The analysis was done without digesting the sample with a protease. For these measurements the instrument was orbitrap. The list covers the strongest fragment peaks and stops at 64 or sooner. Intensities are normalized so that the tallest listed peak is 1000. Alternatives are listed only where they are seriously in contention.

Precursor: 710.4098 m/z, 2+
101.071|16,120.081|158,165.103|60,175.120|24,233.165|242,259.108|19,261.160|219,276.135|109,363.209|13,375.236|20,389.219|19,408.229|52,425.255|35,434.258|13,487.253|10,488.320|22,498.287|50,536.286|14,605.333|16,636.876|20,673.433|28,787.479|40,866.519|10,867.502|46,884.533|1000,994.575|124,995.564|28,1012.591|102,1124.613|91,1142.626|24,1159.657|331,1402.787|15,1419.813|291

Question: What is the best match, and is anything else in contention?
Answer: {"FIFQPNGKIVTR": "99%"}

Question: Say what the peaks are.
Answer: 884.53 = y8 | 1159.66 = y10 | 1419.81 = precursor | 233.17 = a2 | 261.16 = b2 | 120.08 = imm F | 994.58 = y9-H2O | 276.14 = int. FQ | 1012.59 = y9 | 408.23 = b3 | 498.29 = y9-NH3 2+ | 867.50 = y8-NH3 | 787.48 = y7 | 673.43 = y6 | 995.56 = y9-NH3 | 175.12 = y1 | 1142.63 = y10-NH3 | 488.32 = y4 | 375.24 = y3 | 636.88 = y11 2+ | 389.22 = int. IFQ | 101.07 = imm Q | 536.29 = b4 | 434.26 = y8-NH3 2+ | 866.52 = y8-H2O

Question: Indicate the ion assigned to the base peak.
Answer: At m/z 884.533: y8, corresponding to the last 8 residues (PNGKIVTR), charge 1+.